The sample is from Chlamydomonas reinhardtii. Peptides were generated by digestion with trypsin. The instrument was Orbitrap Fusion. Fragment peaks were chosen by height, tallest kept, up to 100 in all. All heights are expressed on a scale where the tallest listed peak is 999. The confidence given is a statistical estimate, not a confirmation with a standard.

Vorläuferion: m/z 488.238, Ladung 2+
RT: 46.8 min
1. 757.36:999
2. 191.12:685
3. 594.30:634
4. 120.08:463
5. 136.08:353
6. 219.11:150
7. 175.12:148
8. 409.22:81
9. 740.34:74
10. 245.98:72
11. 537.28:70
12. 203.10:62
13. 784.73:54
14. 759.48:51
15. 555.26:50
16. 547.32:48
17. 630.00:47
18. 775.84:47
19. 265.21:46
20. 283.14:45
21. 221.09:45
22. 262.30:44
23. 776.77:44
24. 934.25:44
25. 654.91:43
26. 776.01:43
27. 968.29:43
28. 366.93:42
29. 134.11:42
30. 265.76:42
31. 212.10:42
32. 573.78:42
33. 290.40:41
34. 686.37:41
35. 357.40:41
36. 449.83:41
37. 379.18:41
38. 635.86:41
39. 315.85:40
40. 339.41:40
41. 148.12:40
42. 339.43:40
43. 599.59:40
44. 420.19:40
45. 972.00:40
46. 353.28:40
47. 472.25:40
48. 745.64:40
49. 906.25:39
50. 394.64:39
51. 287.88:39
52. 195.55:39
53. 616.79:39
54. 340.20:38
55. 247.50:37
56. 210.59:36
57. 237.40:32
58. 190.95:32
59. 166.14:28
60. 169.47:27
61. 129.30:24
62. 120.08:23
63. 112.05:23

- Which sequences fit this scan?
  AFYGQAYR
Assignment confidence: 99%

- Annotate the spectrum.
  757.36 [y6+], 191.12 [a2+], 594.30 [y5+], 120.08 [imm(F)], 136.08 [imm(Y)], 219.11 [b2+], 175.12 [y1+], 409.22 [y3+], 740.34 [y6-NH3+], 537.28 [y4+], 221.09 [YG internal], 379.18 [y6++], 420.19 [YGQA internal]

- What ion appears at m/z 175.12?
  It is y1+ at m/z 175.12: the last residue (R), charge 1+.

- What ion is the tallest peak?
  Peak m/z 757.36 -> y6+: the last 6 residues (YGQAYR), charge 1+.